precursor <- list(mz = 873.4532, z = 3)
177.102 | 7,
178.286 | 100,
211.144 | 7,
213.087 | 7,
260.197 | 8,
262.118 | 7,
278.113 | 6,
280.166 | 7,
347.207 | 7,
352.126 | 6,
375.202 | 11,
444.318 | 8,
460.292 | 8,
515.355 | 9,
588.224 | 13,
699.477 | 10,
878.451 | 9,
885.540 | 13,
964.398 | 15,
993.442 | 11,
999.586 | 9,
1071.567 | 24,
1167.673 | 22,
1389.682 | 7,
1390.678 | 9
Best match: LGFGIYNVHMGFDPANADALAALLK (90%)
Modified residues: none
Chemical formula: C121H184N30O33S
Theoretical neutral mass: 2617.3363 Da
Precursor error: +0.6 ppm
Explained intensity: 31%
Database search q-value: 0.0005
Protein match: Exoribonuclease 2 (rnb, Q8X7D6)
Precursor neutral mass: 2617.338 Da
What each peak is:
mz,ion
260.20,y2 +LK
444.32,y4 +AL
515.36,y5 +A
699.48,y7 +AL
885.54,y9 +AD
999.59,y10 +N
1167.67,y12 +PA
375.20,b4
347.21,a4
262.12,int(GFG)

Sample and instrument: Sample from Escherichia coli. The study develops and validates false-discovery-rate estimation for protein-protein interactions identified by crosslinking mass spectrometry in E. coli. In this dataset, complexes affinity-purified from E. coli K12 strains with endogenously SPA-tagged RpoB, NusG or YacL were crosslinked with the photoactivatable crosslinker sulfo-SDA. Crosslinked peptides were separated by size exclusion and acquired per fraction in duplicate injections to map the binding site of YacL on RNA polymerase. Sample conditions: run type: fraction series; strain: K12; material: affinity pull-down eluate from cell lysate; genotype: SPA-tagged yacL; treatment: anti-FLAG pull-down, bait YacL; extract: sulfo-SDA crosslinked tryptic peptides, peptide size exclusion fraction; fraction: SEC fraction 06. The protease used was trypsin. These spectra were measured on Orbitrap Fusion Lumos.